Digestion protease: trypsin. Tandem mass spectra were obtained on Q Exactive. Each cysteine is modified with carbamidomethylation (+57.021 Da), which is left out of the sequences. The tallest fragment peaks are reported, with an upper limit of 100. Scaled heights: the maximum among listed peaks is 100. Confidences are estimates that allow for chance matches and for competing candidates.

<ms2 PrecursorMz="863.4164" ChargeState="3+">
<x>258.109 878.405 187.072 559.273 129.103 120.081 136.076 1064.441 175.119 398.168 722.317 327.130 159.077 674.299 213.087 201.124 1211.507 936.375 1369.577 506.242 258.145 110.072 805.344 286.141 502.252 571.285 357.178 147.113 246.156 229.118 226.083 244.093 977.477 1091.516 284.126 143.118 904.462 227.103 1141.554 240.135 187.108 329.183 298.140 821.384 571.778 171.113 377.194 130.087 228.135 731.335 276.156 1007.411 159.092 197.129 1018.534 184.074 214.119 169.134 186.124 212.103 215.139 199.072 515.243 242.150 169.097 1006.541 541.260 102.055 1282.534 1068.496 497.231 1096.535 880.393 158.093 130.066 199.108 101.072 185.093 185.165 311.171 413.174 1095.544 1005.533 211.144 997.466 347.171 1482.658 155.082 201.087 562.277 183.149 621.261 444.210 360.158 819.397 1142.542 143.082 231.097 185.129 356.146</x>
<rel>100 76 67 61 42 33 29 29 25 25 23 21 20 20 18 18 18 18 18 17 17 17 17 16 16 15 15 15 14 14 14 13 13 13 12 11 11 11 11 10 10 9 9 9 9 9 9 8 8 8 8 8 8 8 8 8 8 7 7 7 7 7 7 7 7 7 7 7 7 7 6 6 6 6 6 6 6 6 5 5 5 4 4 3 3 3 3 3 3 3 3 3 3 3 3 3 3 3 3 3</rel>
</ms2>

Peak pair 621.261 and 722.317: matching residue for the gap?
The match is threonine (T): gap 101.056, residue mass 101.048.

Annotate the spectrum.
175.12 y1 +R, 246.16 y2 +A, 377.19 y3 +M, 506.24 y4 +E, 621.26 y5 +D, 722.32 y6 +T, 821.38 y7 +V, 878.41 y8 +G, 977.48 y9 +V, 1091.52 y10 +N, 244.09 b2 +EN, 497.23 b9 2+, 158.09 y1-NH3, 226.08 b2-H2O, 102.06 a1, 240.14 int(GVT-H2O), 258.15 int(GVT), 298.14 int(PEA), 110.07 imm H, 136.08 imm Y

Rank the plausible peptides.
1. ENPEAIHTTYIDINVGVTDEMAR 99%

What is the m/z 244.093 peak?
m/z 244.093 is identified as b2, representing the first 2 residues (EN), charge 1+.

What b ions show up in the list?
b2 and b9.

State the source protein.
Succinate--CoA ligase [ADP-forming] subunit beta, mitochondrial (tca-9, Q9P567), residues 182 to 204.

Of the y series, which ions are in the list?
y1, y2, y3, y4, y5, y6, y7, y8, y9 and y10.